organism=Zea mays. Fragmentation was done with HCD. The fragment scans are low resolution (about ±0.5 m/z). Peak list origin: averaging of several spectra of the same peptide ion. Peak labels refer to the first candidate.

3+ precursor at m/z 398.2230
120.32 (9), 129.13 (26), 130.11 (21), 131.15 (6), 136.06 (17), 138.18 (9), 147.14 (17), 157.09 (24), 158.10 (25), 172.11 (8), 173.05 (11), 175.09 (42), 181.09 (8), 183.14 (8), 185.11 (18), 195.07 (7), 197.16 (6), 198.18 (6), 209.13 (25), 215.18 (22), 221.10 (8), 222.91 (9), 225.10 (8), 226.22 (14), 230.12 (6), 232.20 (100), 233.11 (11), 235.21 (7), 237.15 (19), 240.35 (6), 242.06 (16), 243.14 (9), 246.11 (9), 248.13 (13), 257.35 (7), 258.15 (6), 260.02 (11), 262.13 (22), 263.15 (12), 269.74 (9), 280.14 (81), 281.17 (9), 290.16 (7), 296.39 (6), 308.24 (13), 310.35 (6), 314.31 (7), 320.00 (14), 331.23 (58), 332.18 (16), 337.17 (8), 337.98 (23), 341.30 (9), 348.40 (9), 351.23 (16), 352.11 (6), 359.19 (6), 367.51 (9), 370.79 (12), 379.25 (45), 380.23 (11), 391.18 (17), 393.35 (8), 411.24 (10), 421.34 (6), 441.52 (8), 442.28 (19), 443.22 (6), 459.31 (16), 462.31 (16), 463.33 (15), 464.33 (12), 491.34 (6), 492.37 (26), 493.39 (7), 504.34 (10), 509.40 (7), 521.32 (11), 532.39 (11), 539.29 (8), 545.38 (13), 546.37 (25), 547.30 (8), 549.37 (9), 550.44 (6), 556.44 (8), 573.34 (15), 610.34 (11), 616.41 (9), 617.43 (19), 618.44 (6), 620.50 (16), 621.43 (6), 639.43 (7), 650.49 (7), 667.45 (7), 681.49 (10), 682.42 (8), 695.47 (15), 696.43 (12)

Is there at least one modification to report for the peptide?
Nope.

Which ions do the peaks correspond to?
- y1, 175.09
- y2, 232.20
- y3, 331.23
- y4, 459.31
- y5, 573.34
- b3, 280.14
- b4, 379.25
- b5, 492.37
- y1-17, 158.10
- y2-17, 215.18
- y4-17, 442.28
- b3-18, 262.13
- b4+i, 380.23
- y4-17+i, 443.22
- b5+i, 493.39

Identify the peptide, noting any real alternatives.
AAHVLQNQVGR - firm

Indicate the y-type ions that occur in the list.
y1, y2, y3, y4 and y5.

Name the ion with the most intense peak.
The peak at m/z 232.20 comes from y2, that is, the last 2 residues (GR), charge 1+.

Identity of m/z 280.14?
What appears at m/z 280.14 is b3, namely the first 3 residues (AAH), charge 1+.

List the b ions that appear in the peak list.
b3, b4 and b5.